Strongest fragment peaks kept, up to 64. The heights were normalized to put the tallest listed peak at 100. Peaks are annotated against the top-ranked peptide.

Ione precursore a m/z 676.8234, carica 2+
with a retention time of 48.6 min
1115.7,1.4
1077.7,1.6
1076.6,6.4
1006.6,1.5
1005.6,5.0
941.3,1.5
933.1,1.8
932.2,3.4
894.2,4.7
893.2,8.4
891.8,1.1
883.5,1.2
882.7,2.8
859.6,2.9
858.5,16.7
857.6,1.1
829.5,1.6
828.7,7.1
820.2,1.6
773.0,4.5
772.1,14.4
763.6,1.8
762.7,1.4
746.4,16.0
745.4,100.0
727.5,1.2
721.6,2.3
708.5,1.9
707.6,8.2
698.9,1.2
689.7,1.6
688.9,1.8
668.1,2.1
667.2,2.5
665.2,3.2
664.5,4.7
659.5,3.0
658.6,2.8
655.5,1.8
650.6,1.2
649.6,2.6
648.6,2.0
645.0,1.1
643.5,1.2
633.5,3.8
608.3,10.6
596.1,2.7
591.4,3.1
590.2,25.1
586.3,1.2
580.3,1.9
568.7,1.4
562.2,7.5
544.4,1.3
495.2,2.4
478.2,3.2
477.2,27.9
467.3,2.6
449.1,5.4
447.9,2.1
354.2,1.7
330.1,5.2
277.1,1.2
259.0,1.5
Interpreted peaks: 330.1: b3-18 | 467.3: a4 | 477.2: b4-18 | 495.2: b4 | 590.2: b5-18 | 591.4: y5 | 608.3: b5 | 745.4: y7 | 746.4: y7 iso1 | 858.5: y8 | 859.6: y8 iso1 | 1005.6: y9 | 1006.6: y9 iso1 | 1076.6: y10 | 1077.7: y10 iso1
Peptide call: EM(+15.99)AFIPGLDSEK (confident, 99%)
Calculated monoisotopic mass: 1351.6330 Da | Precursor error: -0.5 ppm | Cleavages seen: 5 of 11

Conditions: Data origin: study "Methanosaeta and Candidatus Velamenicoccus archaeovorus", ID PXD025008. Sample details: run type: fraction series; organism: Methanosaeta and Candidatus Velamenicoccus archaeovorus (enrichment culture); material: cells; medium: methanogenic medium with limonene as carbon source; fraction: gel slice 10. Digestion protease: trypsin. Instrument: LTQ Orbitrap Velos; fragmentation: CID. Fragment m/z values are accurate only to about 0.5.